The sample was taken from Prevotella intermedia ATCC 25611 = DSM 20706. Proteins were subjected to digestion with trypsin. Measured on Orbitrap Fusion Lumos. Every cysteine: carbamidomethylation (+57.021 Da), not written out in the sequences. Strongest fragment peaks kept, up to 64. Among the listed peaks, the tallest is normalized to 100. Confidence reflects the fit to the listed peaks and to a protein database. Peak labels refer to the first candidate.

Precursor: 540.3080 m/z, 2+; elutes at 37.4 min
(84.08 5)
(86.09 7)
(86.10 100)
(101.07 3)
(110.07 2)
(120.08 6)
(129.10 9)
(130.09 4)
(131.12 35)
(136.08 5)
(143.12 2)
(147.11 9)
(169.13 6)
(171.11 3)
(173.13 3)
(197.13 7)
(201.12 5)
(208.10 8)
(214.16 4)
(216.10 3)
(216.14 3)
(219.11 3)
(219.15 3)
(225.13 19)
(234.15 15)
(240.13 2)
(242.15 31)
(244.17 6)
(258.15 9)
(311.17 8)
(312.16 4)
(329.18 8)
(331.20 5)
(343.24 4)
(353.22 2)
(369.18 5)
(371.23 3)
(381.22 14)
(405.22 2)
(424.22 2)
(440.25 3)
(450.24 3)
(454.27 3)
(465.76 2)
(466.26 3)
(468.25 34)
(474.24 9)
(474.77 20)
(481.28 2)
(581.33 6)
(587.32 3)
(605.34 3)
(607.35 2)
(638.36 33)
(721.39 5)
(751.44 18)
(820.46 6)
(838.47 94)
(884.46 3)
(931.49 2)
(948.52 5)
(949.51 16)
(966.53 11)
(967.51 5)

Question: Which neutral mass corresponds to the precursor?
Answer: 1078.601 Da, obtained as 2 × (m/z − 1.00728).

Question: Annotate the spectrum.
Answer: y(1) (147.11), y(2) (234.15), y(3) (381.22), y(4) (468.25), y(5) (581.33), y(6) (638.36), y(7) (751.44), y(8) (838.47), y(9) (966.53), b(2) (242.15), b(3) (329.18), y(1)-H2O (129.10), y(1)-NH3 (130.09), y(2)-H2O (216.14), y(4)-H2O (450.24), y(8)-H2O (820.46), y(9)-H2O (948.52), y(9)-NH3 (949.51), y(9)-H2O²⁺ (474.77), b(2)-NH3 (225.13), b(3)-H2O (311.17), b(3)-NH3 (312.16), b(5)-H2O (481.28), a(2) (214.16), int LG-CO (143.12), int LG (171.11), int SL-CO (173.13), int SL (201.12), int QS (216.10), int SLG-H2O (240.13), int SLG (258.15), int SLGI (371.23), int GISF (405.22), K-NH3 immonium (84.08), L/I immonium (86.10), Q immonium (101.07), F immonium (120.08)

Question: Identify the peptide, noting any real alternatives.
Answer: IQSLGISFSK (99%)

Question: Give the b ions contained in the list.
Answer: b2 and b3.

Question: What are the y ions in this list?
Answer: y1, y2, y3, y4, y5, y6, y7, y8 and y9.

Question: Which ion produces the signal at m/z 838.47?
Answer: m/z: 838.47 | Ion: y(8) | Description: the last 8 residues (SLGISFSK), charge 1+

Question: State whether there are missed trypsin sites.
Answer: No missed cleavages.